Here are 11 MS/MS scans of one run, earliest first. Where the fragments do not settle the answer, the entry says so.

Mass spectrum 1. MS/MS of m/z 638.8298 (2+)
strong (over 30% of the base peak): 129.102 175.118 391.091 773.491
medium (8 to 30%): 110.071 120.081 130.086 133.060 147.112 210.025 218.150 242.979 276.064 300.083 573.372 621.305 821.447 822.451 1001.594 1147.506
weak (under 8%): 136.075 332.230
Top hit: DC[Carbamidomethyl]DLSIIQGKK [0.99]
Modified residues: carbamidomethylation on C2
Monoisotopic mass: 1275.6493 Da
Taxon: Pseudomonas putida
Annotated peaks: 147.112 -> y1; 332.230 -> y3; 573.372 -> y5; 773.491 -> y7; 1001.594 -> y9; 276.064 -> b2; 391.091 -> b3; 129.102 -> y1-H2O; 130.086 -> y1-NH3

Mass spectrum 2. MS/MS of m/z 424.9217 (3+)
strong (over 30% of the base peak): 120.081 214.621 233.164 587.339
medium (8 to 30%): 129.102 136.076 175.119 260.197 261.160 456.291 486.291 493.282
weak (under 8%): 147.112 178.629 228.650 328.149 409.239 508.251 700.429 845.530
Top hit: RRDYLLPALR [0.90]
Modified residues: none
Monoisotopic mass: 1271.7462 Da
Taxon: Pseudomonas putida
Annotated peaks: 175.119 -> y1; 456.291 -> y4; 228.650 -> y4++; 845.530 -> y7; 214.621 -> b3++; 409.239 -> b6++; 493.282 -> b8++; 136.076 -> immonium Y

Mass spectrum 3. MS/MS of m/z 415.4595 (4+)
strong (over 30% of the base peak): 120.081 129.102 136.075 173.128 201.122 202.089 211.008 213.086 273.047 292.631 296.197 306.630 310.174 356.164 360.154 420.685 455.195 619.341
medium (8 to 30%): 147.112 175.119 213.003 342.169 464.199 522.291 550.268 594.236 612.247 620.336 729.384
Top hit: HSHSYVESLPDFIK [0.99]
Modified residues: none
Monoisotopic mass: 1657.8100 Da
Taxon: Pseudomonas putida
Annotated peaks: 147.112 -> y1; 522.291 -> y4; 619.341 -> y5; 310.174 -> y5++; 612.247 -> b5; 306.630 -> b5++; 356.164 -> b6++; 420.685 -> b7++; 464.199 -> b8++; 129.102 -> y1-H2O; 594.236 -> b5-H2O; 455.195 -> b8-H2O++; 173.128 -> int SL-CO; 201.122 -> int SL; 213.086 -> int PD; 360.154 -> int PDF; 120.081 -> immonium F; 136.075 -> immonium Y

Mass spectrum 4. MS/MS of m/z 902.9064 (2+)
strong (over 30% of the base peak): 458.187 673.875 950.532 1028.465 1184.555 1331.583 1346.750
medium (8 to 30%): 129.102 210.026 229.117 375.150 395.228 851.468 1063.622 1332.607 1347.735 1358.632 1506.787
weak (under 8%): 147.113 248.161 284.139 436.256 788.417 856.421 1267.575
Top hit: STGEVM[Oxidation]GVGDSFGEAFAK [0.90]
Modified residues: oxidation on M6
Monoisotopic mass: 1803.7985 Da
Taxon: Pseudomonas putida
Annotated peaks: 147.113 -> y1; 436.256 -> y4; 856.421 -> y8; 1028.465 -> y10; 1184.555 -> y12; 1331.583 -> y13; 375.150 -> b4; 129.102 -> y1-H2O
Likely co-fragmented peptide: IDNDPWLVQKAEFTK [z=2] - 229.117 -> b2; 248.161 -> y2; 395.228 -> y3; 458.187 -> b4; 950.532 -> y8; 1346.750 -> y11

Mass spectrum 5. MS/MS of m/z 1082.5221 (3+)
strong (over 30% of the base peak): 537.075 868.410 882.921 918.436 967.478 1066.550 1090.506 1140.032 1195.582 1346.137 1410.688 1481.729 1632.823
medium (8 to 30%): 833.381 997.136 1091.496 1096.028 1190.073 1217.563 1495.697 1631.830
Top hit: [Gln->pyro-Glu]-QTAMHSELHKQIDYVASQEVVSTDFVGSR [0.90]
Modified residues: cyclisation to pyroglutamate on the N-terminus
Monoisotopic mass: 3244.5459 Da
Taxon: Pseudomonas putida
Annotated peaks: 868.410 -> y8; 967.478 -> y9; 1066.550 -> y10; 1195.582 -> y11; 1410.688 -> y13; 1481.729 -> y14; 833.381 -> b14++; 882.921 -> b15++; 918.436 -> b16++; 1090.506 -> b19++; 1140.032 -> b20++

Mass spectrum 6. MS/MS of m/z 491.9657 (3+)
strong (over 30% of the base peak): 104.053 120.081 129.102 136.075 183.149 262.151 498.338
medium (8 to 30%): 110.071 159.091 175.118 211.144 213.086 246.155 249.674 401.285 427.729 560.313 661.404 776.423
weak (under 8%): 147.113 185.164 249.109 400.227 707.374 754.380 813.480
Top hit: LKVLFPDYPILR [0.75]; else LKVIFPDYPILR [0.15]
The I/L forms fit the peaks equally well.
Annotated peaks (top candidate): 175.118 -> y1; 401.285 -> y3; 498.338 -> y4; 249.674 -> y4++; 661.404 -> y5; 776.423 -> y6; 813.480 -> b7; 183.149 -> int PI-CO; 211.144 -> int PI; 213.086 -> int PD; 120.081 -> immonium F; 136.075 -> immonium Y

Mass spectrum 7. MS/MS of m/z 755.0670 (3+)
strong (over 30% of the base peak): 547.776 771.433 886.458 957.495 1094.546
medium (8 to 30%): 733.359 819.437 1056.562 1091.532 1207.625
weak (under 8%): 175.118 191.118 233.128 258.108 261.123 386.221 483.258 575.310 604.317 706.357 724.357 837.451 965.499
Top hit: IADHSISIQELVADPVASIER [0.99]
Modified residues: none
Monoisotopic mass: 2262.1856 Da
Taxon: Pseudomonas putida
Annotated peaks: 175.118 -> y1; 575.310 -> y5; 771.433 -> y7; 386.221 -> y7++; 886.458 -> y8; 957.495 -> y9; 1056.562 -> y10; 724.357 -> b7; 965.499 -> b9; 483.258 -> b9++; 1094.546 -> b10; 547.776 -> b10++; 1207.625 -> b11; 604.317 -> b11++; 819.437 -> b8-H2O; 258.108 -> int QE

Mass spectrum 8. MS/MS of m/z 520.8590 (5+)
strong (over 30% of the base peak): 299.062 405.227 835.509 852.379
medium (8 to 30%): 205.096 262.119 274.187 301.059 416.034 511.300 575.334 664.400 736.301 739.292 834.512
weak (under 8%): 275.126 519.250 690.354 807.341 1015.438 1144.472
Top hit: HHWDYLYEPDAKELLDGLMVR [0.90]
Modified residues: none
Monoisotopic mass: 2599.2529 Da
Taxon: Pseudomonas putida
Annotated peaks: 274.187 -> y2; 405.227 -> y3; 575.334 -> y5; 690.354 -> y6; 275.126 -> b2; 739.292 -> b5; 852.379 -> b6; 1015.438 -> b7; 1144.472 -> b8

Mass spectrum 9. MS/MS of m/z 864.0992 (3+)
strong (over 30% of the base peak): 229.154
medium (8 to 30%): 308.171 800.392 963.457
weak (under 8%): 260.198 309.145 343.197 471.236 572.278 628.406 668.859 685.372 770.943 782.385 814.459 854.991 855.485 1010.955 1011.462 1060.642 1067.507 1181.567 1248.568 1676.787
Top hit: GLHYTLDYPGMLDEAKDTILNPL isolated at M+1 [0.90]
Modified residues: none
Monoisotopic mass: 2588.2832 Da
Annotated peaks: 229.154 -> y2; 343.197 -> y3; 308.171 -> b3; 471.236 -> b4; 572.278 -> b5; 685.372 -> b6; 800.392 -> b7; 963.457 -> b8; 1248.568 -> b11; 1010.955 -> b18++; 1067.507 -> b19++; 782.385 -> b7-H2O; 1011.462 -> b18++ 13C

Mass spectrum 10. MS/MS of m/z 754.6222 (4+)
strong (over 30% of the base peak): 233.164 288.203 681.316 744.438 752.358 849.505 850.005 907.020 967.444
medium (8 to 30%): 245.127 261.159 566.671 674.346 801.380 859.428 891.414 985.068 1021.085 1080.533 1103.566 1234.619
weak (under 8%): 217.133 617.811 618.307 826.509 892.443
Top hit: AFADKQETPFVLIDTQMISQAYDDLR [0.90]
Modified residues: none
Monoisotopic mass: 3014.4695 Da
Taxon: Pseudomonas putida
Annotated peaks: 288.203 -> y2; 681.316 -> y5; 752.358 -> y6; 967.444 -> y8; 1080.533 -> y9; 891.414 -> b8; 1234.619 -> b11; 617.811 -> b11++; 674.346 -> b12++; 217.133 -> int PF-CO; 245.127 -> int PF

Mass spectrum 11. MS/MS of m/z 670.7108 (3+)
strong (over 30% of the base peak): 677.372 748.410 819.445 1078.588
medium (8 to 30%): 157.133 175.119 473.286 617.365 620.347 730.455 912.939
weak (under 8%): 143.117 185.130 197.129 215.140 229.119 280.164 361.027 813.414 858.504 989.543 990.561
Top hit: KLDLFIQYGLAAGFQAVR [0.99]
Modified residues: none
Monoisotopic mass: 2009.1098 Da
Taxon: Pseudomonas putida
Annotated peaks: 175.119 -> y1; 473.286 -> y4; 620.347 -> y5; 677.372 -> y6; 748.410 -> y7; 819.445 -> y8; 989.543 -> y10; 617.365 -> b5; 730.455 -> b6; 858.504 -> b7; 1078.588 -> b9; 157.133 -> int LA-CO; 185.130 -> int LA; 229.119 -> int LD

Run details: organism=Pseudomonas putida KT2440. The study asks how loss of the tRNA pseudouridine synthases TruA or RluA changes the proteome of Pseudomonas putida, in relation to an elevated mutation frequency. Wild-type, truA deletion and rluA deletion strains were grown in three independent cultures each to mid-log phase and compared by label-free whole-cell proteomics. Conditions of this sample: strain: PaW85 (KT2440 isogenic); material: whole cells; genotype: wild type; medium: M9 glucose + casamino acids; time: mid-log phase. The protein sample was treated with trypsin for digestion. Measurements were performed with LTQ Orbitrap XL as the instrument.